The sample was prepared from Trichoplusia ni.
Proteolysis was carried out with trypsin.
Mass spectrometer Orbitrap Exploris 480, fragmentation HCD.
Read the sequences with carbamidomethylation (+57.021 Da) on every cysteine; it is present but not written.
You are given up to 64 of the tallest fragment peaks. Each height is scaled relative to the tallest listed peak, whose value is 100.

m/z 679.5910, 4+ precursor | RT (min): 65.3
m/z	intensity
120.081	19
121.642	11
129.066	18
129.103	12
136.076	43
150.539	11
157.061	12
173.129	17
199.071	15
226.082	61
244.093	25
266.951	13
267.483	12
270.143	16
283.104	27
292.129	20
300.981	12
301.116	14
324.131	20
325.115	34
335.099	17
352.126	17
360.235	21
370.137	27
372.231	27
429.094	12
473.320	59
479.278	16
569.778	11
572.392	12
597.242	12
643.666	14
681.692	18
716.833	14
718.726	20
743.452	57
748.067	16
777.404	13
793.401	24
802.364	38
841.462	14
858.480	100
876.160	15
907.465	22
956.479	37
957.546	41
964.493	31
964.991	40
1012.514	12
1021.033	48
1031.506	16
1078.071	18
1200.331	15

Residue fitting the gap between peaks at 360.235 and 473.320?
Here the gap is 113.085, a match for leucine or isoleucine (L/I) with its residue mass of 113.084.

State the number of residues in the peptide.
25 residues.

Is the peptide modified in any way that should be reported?
No modification to report.

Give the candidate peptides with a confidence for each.
1. ENGSSSIINNNHSIYQVDGNVIGRK, very high, 99%

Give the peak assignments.
129.103 = y1-18, 136.076 = Imm-Y, 226.082 = b2-18, 244.093 = b2, 283.104 = b3-18, 292.129 = int YQ, 301.116 = b3, 360.235 = y3, 370.137 = b4-18, 372.231 = y7^2, 473.320 = y4, 479.278 = y9^2, 572.392 = y5, 718.726 = y19^3, 743.452 = y7, 841.462 = y8-17, 858.480 = y8, 907.465 = y16^2, 957.546 = y9, 964.493 = y17^2, 964.991 = y17^2 isotope, 1012.514 = y18-17^2, 1021.033 = y18^2

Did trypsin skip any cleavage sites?
Cleavage was missed after R24, for a total of 1.